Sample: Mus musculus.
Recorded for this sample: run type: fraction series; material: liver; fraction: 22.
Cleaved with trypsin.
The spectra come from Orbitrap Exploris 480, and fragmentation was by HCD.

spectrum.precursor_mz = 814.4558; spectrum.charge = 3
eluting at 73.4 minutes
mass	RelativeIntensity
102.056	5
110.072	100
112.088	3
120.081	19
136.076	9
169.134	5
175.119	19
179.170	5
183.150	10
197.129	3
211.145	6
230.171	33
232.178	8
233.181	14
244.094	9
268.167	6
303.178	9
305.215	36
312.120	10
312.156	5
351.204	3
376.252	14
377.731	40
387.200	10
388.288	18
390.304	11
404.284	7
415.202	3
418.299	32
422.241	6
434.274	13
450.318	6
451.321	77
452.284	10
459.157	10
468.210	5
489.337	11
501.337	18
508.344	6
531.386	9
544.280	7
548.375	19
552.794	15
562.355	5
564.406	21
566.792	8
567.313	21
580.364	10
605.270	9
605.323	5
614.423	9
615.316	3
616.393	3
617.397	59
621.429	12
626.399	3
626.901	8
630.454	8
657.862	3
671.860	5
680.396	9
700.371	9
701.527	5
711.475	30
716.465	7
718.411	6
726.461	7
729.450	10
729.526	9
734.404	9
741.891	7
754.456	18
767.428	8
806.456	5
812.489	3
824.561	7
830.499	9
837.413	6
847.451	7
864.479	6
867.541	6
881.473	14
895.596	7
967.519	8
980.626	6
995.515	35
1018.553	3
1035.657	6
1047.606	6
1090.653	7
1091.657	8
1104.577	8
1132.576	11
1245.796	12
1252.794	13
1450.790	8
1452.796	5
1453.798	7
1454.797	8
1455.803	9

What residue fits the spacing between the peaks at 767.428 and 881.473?
Gap: 114.045 | Match: asparagine (N) | Residue mass: 114.043

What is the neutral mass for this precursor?
The value is 2440.346 Da, the product of (m/z − 1.00728) and 3.

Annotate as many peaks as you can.
110.072 imm(H)
120.081 imm(F)
268.167 int. PLG
305.215 tag ion
415.202 int. PLGM(+15.99)
451.321 y1
452.284 b1
564.406 y2
566.792 b7^2
567.313 b2
615.316 b8^2
671.860 b9^2
680.396 b3
700.371 b10^2
711.475 y3
767.428 b4
824.561 y4
881.473 b5
895.596 y5
967.519 a6
995.515 b6
1035.657 y7-64
1104.577 a7
1132.576 b7
1245.796 y9-64

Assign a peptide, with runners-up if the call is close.
(+304.21)-FDLSNNHPLGM(+15.99)AIFLK(+304.21)
Reliability: 0.99

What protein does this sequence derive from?
Fatty acid synthase (Fasn, P19096), residues 1765 to 1780.